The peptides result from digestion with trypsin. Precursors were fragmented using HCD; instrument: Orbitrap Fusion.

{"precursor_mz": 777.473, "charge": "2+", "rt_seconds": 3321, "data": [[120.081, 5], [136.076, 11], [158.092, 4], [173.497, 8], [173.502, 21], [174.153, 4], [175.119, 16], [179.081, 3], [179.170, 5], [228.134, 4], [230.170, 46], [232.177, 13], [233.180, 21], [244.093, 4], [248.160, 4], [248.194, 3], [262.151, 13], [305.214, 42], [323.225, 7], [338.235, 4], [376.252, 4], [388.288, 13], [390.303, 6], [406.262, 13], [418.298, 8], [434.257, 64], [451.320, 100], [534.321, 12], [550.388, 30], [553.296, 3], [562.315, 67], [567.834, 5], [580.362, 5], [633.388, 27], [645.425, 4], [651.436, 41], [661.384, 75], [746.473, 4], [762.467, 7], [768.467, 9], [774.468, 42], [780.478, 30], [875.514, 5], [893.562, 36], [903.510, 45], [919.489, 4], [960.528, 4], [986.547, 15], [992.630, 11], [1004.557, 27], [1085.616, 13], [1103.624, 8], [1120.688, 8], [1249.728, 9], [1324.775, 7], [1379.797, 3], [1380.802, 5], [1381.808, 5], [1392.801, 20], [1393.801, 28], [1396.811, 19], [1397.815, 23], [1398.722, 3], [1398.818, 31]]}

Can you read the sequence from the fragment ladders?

The 2+ precursor at m/z 777.473 corresponds to a neutral mass of 1552.931 Da.

Reading from the C-terminal end, the y series starts at water plus a proton (19.018):
y1 451.320: +432.302 = K(+304.21)
y2 550.388: +99.068 = V
y3 651.436: +101.048 = T
y4 780.478: +129.042 = E
y5 893.562: +113.084 = L/I
y6 992.630: +99.068 = V
y7 1120.688: +128.058 = Q
From the last y ion to the whole peptide (MH+): 433.25 = E with the terminal +304.21

The b series goes from the N-terminus, and its starting value is a proton (1.007):
b1 434.257: +433.250 = E with the terminal +304.21
b2 562.315: +128.058 = Q
b3 661.384: +99.069 = V
b4 774.468: +113.084 = L/I
b5 903.510: +129.042 = E
b6 1004.557: +101.047 = T
b7 1103.624: +99.067 = V
What is left from the last b ion to MH+ less water: 432.30 = K(+304.21)

Peptide matched to the spectrum: [+304.2071]-EQVLETVK[+304.2071], computed mass 1552.932 Da. Telling L from I takes more than these masses.

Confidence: confident, 99%
Assigned peaks: y1 +K[+304.2071] at 451.320; y2 +V at 550.388; y3 +T at 651.436; y4 +E at 780.478; y5 +L at 893.562; y6 +V at 992.630; y7 +Q at 1120.688; b1 +[+304.2071]-E at 434.257; b2 +Q at 562.315; b3 +V at 661.384; b4 +L at 774.468; b5 +E at 903.510; b6 +T at 1004.557; b7 +V at 1103.624; y4-H2O at 762.467; b6-H2O at 986.547; b7-H2O at 1085.616; a1 at 406.262; a2 at 534.321; a3 at 633.388; a4 at 746.473; a5 at 875.514; prec-H2O++ at 768.467; int(QV) at 228.134; intact tag at 305.214